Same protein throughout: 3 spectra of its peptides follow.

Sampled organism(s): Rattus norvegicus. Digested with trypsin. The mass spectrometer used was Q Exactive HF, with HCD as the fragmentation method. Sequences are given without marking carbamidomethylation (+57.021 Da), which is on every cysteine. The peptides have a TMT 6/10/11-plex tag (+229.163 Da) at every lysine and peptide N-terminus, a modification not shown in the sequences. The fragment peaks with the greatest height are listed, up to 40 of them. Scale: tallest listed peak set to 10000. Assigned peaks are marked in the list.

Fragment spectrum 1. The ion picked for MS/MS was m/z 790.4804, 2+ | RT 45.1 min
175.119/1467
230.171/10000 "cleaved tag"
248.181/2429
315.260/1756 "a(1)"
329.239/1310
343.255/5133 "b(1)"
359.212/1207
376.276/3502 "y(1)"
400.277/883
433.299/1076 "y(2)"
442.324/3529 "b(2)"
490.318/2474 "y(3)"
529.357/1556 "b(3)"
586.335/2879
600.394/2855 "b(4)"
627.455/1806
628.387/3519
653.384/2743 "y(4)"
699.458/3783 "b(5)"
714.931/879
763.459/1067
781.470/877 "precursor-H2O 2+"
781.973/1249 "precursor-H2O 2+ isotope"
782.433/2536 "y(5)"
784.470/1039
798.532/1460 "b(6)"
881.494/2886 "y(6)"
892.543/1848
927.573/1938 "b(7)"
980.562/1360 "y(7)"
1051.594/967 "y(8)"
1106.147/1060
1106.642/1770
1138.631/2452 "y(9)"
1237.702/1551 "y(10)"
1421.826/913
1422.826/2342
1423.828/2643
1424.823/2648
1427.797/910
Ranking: {"LVSAVVEYGGK": "high, 99%"}

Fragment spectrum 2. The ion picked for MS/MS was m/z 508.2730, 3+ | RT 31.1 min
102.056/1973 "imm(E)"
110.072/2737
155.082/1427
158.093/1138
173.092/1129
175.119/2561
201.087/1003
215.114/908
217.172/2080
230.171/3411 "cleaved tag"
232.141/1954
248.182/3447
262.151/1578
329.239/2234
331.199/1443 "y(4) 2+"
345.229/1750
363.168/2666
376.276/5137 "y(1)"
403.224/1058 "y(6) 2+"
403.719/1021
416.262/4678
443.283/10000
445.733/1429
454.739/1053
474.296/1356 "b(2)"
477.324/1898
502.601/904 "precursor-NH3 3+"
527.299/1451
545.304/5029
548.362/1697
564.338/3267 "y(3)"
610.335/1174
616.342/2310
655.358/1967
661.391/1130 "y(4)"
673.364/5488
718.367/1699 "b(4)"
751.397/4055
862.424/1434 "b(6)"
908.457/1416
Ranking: {"MIEDSGPGMK": "high, 99%"}

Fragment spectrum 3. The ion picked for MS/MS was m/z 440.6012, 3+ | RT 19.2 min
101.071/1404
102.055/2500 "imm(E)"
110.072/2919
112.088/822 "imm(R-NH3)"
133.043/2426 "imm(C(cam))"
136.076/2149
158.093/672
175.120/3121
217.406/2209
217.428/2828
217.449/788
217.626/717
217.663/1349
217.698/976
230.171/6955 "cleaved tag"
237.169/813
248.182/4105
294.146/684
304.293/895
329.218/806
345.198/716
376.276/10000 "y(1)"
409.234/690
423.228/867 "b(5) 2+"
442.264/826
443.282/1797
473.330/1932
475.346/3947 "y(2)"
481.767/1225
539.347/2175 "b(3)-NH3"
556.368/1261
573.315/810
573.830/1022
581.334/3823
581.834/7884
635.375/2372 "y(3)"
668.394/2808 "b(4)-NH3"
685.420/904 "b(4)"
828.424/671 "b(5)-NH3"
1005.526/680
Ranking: {"RLGECVK": "high, 99%"}

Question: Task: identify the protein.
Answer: Vacuolar protein sorting-associated protein 45 (Vps45, O08700).

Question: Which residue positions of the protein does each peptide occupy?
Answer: MIEDSGPGMK (14-23), RLGECVK (186-192), LVSAVVEYGGK (422-432).

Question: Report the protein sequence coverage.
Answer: Sequence coverage: 28/570 residues, 5%.